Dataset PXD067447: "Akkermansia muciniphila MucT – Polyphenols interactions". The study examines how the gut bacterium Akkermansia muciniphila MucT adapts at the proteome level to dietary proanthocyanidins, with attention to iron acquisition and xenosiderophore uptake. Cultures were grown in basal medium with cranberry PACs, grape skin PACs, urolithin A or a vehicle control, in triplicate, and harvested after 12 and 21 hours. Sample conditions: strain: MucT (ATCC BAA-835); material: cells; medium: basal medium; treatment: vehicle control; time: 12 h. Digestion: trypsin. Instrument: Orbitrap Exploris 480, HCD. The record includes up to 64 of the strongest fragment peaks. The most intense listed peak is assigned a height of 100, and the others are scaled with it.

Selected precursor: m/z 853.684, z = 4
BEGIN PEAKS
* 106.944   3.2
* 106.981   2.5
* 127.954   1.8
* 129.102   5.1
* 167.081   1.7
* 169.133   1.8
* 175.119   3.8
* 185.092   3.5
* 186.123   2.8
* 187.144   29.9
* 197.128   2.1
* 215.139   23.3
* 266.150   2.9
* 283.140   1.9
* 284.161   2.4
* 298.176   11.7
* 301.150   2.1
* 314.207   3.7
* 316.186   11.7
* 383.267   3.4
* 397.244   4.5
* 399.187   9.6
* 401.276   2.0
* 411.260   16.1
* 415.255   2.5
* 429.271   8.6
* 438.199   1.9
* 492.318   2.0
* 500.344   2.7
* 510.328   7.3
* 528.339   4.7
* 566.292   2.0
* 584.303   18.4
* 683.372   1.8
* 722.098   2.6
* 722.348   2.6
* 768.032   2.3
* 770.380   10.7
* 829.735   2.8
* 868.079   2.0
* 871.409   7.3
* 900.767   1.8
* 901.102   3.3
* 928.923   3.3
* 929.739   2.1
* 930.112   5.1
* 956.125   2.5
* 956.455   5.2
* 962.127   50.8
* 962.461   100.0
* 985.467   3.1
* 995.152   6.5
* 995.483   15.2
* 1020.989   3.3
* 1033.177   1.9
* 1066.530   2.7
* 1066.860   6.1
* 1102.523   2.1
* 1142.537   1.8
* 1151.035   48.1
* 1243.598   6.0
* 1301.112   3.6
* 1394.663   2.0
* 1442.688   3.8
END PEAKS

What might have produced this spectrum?
TLTLVPSVDGKPYALDSDGNCWRVYPFIER
How sure: confident

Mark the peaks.
- 167.081: int. PS-H2O
- 175.119: y1
- 185.092: int. PS
- 186.123: int. GK
- 187.144: a2
- 197.128: b2-H2O
- 215.139: b2
- 266.150: int. VPS-H2O
- 284.161: int. VPS
- 298.176: b3-H2O
- 301.150: int. DGK
- 314.207: int. TLV
- 316.186: b3
- 397.244: int. LVPS
- 399.187: int. PSVD
- 401.276: a4
- 411.260: b4-H2O
- 429.271: b4
- 500.344: a5
- 510.328: b5-H2O
- 528.339: b5
- 584.303: int. PSVDGK
- 770.380: y12(2+)
- 871.409: y14(2+)
- 900.767: y23(3+)
- 901.102: y23(3+)+i
- 928.923: y15(2+)
- 962.127: y25(3+)
- 962.461: y25(3+)+i
- 985.467: y16(2+)
- 995.152: y26(3+)
- 995.483: y26(3+)+i
- 1020.989: y17(2+)
- 1066.530: y28(3+)
- 1066.860: y28(3+)+i
- 1102.523: y18(2+)
- 1142.537: y19-NH3(2+)
- 1151.035: y19(2+)
- 1243.598: y21(2+)
- 1301.112: y22(2+)
- 1442.688: y25(2+)

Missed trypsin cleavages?
1: after R23.

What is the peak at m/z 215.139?
The peak at m/z 215.139 is b2: the first 2 residues (TL), charge 1+.